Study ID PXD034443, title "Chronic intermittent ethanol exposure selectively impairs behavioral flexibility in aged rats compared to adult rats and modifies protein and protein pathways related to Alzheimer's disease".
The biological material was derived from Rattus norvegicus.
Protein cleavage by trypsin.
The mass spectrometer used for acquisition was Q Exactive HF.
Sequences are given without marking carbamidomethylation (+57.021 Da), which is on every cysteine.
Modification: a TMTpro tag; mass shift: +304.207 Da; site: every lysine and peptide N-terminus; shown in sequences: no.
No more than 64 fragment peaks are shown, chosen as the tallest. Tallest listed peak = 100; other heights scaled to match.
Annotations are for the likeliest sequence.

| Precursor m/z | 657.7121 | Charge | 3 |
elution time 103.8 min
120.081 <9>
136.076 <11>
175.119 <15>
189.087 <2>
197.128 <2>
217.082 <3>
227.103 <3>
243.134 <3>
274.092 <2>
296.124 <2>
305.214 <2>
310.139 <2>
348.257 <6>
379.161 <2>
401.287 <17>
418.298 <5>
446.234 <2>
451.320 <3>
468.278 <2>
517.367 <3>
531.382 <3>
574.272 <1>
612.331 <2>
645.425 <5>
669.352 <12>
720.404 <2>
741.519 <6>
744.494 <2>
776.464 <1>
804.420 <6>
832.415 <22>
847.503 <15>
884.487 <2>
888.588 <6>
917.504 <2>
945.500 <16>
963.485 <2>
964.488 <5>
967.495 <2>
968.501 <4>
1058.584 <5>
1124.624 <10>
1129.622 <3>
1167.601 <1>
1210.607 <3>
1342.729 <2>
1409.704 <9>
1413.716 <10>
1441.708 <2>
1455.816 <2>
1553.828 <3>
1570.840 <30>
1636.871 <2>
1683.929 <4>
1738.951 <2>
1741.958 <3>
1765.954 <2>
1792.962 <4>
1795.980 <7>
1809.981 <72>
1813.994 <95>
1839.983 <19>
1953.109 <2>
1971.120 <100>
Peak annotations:
175.119	y1 +R
401.287	y3 +LI
776.464	y6 +FLD
847.503	y7 +A
1553.828	y14
418.298	b1 +I
517.367	b2 +V
645.425	b3 +Q
744.494	b4 +V
1124.624	b8
1342.729	b10 +AF
1455.816	b11 +L
1570.840	b12 +D
1683.929	b13 +L
1210.607	y11-NH3
1971.120	precursor
120.081	immonium F
305.214	cleaved tag
Assignment: IVQVTAADAFLDLIR, carrying a sodium ion in place of a proton (+21.982 Da) at an undetermined site
Estimated probability: 0.90
Protein: Excitatory amino acid transporter 1 (Slc1a3, P24942) | Position in protein: 161-175